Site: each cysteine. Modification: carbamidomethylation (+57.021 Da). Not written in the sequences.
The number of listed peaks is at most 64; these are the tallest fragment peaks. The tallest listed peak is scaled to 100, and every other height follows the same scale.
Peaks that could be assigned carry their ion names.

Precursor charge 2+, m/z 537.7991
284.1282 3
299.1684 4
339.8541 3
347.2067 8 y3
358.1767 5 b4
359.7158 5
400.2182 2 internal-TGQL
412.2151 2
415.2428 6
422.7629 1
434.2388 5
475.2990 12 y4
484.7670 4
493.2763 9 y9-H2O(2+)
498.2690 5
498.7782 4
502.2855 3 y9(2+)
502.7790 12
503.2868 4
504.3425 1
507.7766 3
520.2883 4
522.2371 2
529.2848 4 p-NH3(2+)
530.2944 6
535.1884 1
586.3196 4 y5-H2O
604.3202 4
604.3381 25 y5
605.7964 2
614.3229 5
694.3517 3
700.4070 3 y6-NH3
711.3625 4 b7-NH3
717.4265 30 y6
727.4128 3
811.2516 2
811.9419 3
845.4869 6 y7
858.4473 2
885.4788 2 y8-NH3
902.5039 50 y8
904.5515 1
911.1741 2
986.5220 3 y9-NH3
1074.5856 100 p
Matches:
1. ATGQLEKTAR (99%)
Calculated mass: 1073.5829 Da
Error: +0.7 ppm
Share of listed intensity explained: 73%
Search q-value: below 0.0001
Source protein: Large ribosomal subunit protein uL29 (rpmC, Q57CR6)
Location: 33-42
Organism: Brucella abortus
Order not fixed by the main ion series: T8-R10

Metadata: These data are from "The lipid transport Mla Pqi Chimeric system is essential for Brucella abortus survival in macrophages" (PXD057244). Source species: Brucella abortus. Sample conditions: material: cell lysate; extract: Strep-tag affinity pull-down of MpcA (MagStrep XT beads). Digestion: trypsin. Recorded on timsTOF Pro.